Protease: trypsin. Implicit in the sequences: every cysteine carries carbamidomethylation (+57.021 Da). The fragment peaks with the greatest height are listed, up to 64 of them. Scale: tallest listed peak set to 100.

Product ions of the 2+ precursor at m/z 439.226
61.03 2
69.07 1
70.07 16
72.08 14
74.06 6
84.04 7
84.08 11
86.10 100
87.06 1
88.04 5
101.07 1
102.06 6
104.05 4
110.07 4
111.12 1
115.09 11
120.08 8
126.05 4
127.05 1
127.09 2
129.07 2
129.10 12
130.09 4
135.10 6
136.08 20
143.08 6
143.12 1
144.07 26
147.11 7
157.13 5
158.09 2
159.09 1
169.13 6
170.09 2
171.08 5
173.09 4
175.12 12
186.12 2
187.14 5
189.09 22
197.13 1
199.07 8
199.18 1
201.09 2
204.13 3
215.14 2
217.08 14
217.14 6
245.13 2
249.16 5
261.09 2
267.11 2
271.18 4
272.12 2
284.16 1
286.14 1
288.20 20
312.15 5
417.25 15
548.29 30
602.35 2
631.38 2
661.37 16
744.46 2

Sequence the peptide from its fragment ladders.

The uncharged mass of the precursor at m/z 439.226 (2+) is 876.437 Da.

Take water plus a proton (19.018) as the start and read the y series from the C-terminus:
y1 175.12: +156.10 = R
y2 288.20: +113.08 = L/I
y3 417.25: +129.05 = E
y4 548.29: +131.04 = M
y5 661.37: +113.08 = L/I
The last y ion falls 216.07 short of MH+, which corresponds to a gap (could be D + T, or E + S, in either order)

Reading, N- to C-terminus: <gap 216.07>LMELR (unresolved stretches are given as masses). I and L are not distinguished.

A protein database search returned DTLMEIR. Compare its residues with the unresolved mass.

216.07: DT, 216.075 by calculation
Whole peptide: calculated 876.438 Da, measured 876.437.

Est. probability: 0.99
Peak labels: [(175.12, "y1"), (288.20, "y2"), (417.25, "y3"), (548.29, "y4"), (661.37, "y5"), (217.08, "b2"), (158.09, "y1-NH3"), (271.18, "y2-NH3"), (199.07, "b2-H2O"), (312.15, "b3-H2O"), (88.04, "a1"), (189.09, "a2"), (187.14, "int TL-CO"), (197.13, "int TL-H2O"), (215.14, "int TL"), (217.14, "int LM-CO"), (245.13, "int LM"), (261.09, "int ME"), (74.06, "T immonium"), (84.04, "E-H2O immonium"), (86.10, "L/I immonium"), (102.06, "E immonium"), (104.05, "M immonium")]